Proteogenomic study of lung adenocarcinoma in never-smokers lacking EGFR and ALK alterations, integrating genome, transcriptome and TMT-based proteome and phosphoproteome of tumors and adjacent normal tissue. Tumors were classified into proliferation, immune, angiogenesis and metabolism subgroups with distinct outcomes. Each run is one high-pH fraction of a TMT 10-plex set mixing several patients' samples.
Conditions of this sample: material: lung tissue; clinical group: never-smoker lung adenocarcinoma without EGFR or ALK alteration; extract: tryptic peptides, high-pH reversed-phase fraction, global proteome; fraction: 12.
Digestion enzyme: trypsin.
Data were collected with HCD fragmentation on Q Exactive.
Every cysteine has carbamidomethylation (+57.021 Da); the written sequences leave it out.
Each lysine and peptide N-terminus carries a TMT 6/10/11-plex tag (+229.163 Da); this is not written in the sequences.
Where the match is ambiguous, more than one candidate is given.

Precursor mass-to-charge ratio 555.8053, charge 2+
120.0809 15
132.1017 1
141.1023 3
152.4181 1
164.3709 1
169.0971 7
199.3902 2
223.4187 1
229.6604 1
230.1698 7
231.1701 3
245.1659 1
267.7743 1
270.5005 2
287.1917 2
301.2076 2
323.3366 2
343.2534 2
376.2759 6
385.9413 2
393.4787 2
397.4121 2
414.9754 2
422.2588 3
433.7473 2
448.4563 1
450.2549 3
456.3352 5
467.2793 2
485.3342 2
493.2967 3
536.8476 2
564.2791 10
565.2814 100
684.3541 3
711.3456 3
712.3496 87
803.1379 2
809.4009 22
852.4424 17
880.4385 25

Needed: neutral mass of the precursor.
Neutral mass: 1109.596 Da; formula: (m/z − 1.00728) × 2.

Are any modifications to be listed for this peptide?
None.

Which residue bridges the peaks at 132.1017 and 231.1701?
The two peaks differ by 99.0684; this matches valine (V), residue mass 99.0684.

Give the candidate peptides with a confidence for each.
GYDFPAVL (confident)

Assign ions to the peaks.
120.0809	imm. F
132.1017	y1
141.1023	int(PA-CO)
169.0971	int(PA)
230.1698	whole tag
231.1701	y2
287.1917	b1
422.2588	a2
450.2549	b2
565.2814	b3
684.3541	a4
712.3496	b4
809.4009	b5
852.4424	a6
880.4385	b6